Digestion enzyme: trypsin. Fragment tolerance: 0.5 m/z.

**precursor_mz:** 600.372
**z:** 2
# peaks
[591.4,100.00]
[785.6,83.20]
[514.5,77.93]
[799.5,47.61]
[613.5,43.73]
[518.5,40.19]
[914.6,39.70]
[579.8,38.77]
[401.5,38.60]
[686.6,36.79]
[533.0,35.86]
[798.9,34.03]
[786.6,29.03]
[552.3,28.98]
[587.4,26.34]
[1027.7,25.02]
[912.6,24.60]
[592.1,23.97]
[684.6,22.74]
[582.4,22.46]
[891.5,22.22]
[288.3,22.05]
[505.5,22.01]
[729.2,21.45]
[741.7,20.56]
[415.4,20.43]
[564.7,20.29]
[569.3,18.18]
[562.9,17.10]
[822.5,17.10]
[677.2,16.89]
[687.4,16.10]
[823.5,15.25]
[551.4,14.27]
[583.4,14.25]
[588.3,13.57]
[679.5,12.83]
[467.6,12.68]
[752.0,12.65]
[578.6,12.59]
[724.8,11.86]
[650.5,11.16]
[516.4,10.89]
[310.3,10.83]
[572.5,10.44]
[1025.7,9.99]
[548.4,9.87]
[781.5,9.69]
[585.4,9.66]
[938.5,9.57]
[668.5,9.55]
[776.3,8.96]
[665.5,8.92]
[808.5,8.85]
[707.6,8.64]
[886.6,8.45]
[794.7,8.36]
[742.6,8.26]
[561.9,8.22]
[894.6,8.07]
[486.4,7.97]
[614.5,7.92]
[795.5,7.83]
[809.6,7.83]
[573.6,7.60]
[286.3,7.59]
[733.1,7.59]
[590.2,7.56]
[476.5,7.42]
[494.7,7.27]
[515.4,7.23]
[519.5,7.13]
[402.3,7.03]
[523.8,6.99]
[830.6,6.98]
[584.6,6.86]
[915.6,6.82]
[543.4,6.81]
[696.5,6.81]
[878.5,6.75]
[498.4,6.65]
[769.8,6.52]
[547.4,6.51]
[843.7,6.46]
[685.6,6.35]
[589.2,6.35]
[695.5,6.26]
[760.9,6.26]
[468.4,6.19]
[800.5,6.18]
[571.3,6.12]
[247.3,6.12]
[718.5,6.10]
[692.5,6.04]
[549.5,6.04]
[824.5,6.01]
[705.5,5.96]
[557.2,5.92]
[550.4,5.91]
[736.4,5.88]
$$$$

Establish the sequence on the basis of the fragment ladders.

A neutral mass of 1198.729 Da follows from the precursor at m/z 600.372 with charge 2+.

The y series goes from the C-terminus, and its starting value is water plus a proton (19.018):
y2 288.3: +269.3 = maybe L/I + R; order not shown
y3 401.5: +113.2 = L/I
y4 514.5: +113.0 = L/I
y5 613.5: +99.0 = V
y6 684.6: +71.1 = A
y7 785.6: +101.0 = T
y8 914.6: +129.0 = E
y9 1027.7: +113.1 = L/I
Last y -> MH+ (whole peptide): 172.0 = maybe A + T, or D + G; order not shown

b ladder, read from the N-terminal end, beginning with a proton (1.007):
b? 286.3: +285.3 = maybe E + R, or V + W; order not shown
b? 415.4: +129.1 = E
b? 516.4: +101.0 = T
b? 587.4: +71.0 = A
b? 799.5: +212.1 = maybe D + P, or L/I + V; order not shown
b? 912.6: +113.1 = L/I
b? 1025.7: +113.1 = L/I
MH+ minus water minus the last b ion: 156.0 = R

These steps get as far as [172.0 Da]LETAVLLLR, leaving the gaps open. Any L could be I.

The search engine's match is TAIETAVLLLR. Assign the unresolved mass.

The gap of 172.0 is TA, calculated 172.085.
Whole peptide: calculated 1198.729 Da, measured 1198.729.

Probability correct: 99%
Ion assignments: b3 = 286.3, y2 = 288.3, y3 = 401.5, y3+i = 402.3, b4 = 415.4, b5-H2O = 498.4, y4 = 514.5, y4+i = 515.4, b5 = 516.4, b6-H2O = 569.3, b6 = 587.4, b6+i = 588.3, precursor-H2O(2+) = 591.4, y5 = 613.5, y5+i = 614.5, b7-H2O = 668.5, y6 = 684.6, y6+i = 685.6, b8-H2O = 781.5, y7 = 785.6, y7+i = 786.6, b8 = 799.5, b8+i = 800.5, b9-H2O = 894.6, b9 = 912.6, y8 = 914.6, y8+i = 915.6, b10 = 1025.7, y9 = 1027.7